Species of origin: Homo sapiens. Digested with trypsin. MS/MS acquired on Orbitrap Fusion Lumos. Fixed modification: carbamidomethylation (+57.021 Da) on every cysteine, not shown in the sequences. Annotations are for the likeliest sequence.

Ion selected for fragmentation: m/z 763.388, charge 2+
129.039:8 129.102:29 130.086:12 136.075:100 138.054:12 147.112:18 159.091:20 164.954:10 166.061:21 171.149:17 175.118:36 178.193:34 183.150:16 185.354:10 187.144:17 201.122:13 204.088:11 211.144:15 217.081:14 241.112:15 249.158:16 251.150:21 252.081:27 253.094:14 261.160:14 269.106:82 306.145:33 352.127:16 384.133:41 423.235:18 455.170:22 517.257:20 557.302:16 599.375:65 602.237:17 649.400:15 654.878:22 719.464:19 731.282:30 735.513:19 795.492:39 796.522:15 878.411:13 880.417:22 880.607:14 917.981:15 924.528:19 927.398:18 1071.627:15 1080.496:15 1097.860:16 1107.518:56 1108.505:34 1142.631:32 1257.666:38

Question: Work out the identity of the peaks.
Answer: 147.112 is y1 +K, 599.375 is y5, 795.492 is y7 +PV, 924.528 is y8 +E, 1142.631 is y10 +AF, 1257.666 is y11 +D, 269.106 is b2 +MH, 384.133 is b3 +D, 455.170 is b4 +A, 602.237 is b5 +F, 731.282 is b6 +E, 927.398 is b8 +PV, 129.102 is y1-18, 130.086 is y1-17, 241.112 is a2

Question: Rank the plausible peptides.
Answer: MHDAFEPVPILEK
Match confidence: high, 99%
Runners-up: none found

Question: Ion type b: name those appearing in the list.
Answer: b2, b3, b4, b5, b6 and b8.